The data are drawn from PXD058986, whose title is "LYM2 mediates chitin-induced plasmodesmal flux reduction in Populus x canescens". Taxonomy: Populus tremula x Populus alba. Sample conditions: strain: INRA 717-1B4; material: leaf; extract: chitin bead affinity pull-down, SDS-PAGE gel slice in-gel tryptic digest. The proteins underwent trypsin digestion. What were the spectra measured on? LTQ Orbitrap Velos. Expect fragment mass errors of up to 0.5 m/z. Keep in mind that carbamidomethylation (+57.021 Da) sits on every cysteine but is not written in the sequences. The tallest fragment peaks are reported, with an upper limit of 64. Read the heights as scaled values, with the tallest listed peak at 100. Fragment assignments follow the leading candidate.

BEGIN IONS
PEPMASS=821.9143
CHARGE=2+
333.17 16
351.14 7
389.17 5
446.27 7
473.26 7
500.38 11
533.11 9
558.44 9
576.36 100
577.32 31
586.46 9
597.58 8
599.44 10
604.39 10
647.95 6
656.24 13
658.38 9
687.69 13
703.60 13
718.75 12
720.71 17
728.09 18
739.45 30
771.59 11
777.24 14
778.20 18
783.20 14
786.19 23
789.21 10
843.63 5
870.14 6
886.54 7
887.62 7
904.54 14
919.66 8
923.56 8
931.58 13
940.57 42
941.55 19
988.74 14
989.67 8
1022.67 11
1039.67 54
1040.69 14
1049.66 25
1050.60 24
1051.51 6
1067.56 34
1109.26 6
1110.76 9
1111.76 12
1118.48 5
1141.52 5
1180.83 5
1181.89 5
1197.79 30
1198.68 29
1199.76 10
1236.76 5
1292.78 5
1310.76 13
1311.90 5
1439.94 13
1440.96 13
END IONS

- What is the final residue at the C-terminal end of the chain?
  K = lysine.

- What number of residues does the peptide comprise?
  It contains 15 residues.

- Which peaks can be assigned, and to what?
  * 333.17 = b3
* 446.27 = b4
* 558.44 = y5-H2O
* 576.36 = y5
* 577.32 = y5 isotope
* 586.46 = b6-H2O
* 599.44 = y11 2+
* 604.39 = b6
* 703.60 = b7
* 739.45 = y6
* 886.54 = b9-H2O
* 904.54 = b9
* 923.56 = y8-NH3
* 940.57 = y8
* 941.55 = y8 isotope
* 1022.67 = y9-NH3
* 1039.67 = y9
* 1040.69 = y9 isotope
* 1049.66 = b10-H2O
* 1067.56 = b10
* 1110.76 = y10
* 1197.79 = y11
* 1310.76 = y12
* 1311.90 = y12 isotope

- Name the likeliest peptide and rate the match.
  1. NAFLSAVNSYPQFGK (almost certain)

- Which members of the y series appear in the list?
  y5, y6, y8, y9, y10, y11 and y12.

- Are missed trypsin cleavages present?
  No.